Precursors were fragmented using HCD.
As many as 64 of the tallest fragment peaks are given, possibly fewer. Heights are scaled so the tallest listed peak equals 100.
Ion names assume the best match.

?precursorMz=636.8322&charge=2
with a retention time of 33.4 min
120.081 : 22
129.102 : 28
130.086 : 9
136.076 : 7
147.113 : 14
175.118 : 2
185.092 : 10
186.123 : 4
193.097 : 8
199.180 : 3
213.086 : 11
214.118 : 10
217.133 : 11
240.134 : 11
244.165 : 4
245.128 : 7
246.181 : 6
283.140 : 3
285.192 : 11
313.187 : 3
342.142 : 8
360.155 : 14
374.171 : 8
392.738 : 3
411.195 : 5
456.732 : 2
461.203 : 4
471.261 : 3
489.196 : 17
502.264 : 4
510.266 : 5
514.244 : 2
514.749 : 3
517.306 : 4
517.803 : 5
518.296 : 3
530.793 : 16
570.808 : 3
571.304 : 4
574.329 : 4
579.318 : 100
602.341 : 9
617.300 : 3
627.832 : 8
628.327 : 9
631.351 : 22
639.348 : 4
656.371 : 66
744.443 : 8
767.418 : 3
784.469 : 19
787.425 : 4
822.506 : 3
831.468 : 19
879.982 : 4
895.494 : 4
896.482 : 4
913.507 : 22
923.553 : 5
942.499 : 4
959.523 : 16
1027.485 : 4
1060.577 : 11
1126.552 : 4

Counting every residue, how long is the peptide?
11 amino acid residues.

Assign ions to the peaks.
y1 +K (147.113), y2 +V (246.181), y6 (656.371), y7 +K (784.469), y7(2+) (392.738), y8 +E (913.507), y9 +F (1060.577), y9(2+) (530.793), y10(2+) +P (579.318), b2 +DP (213.086), b3 +F (360.155), b4 +E (489.196), b9 (1027.485), b9(2+) (514.244), b10 +V (1126.552), y1-18 (129.102), y1-17 (130.086), y4-17 (471.261), y6-17 (639.348), y8-18 (895.494), y8-17 (896.482), y10-17(2+) (570.808), b3-18 (342.142), a2 (185.092), a4 (461.203), p-18(2+) (627.832), internal-PF-28 (217.133), internal-PF (245.128), internal-PAN (283.140), internal-PFE (374.171), internal-PFEK (502.264), internal-PANQV (510.266), Imm-F (120.081)

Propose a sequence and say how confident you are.
DPFEKPANQVK, 0.99

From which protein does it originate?
Cyclin-dependent kinase 14 (CDK14, O94921), residues 81 to 91.

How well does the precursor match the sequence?
A theoretical m/z of 636.8328 puts the error at -0.9 ppm.

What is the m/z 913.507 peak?
That peak, m/z 913.507, is y8: the last 8 residues (EKPANQVK), charge 1+.

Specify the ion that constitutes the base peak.
The identity of the m/z 579.318 peak is y10(2+): the last 10 residues (PFEKPANQVK), charge 2+.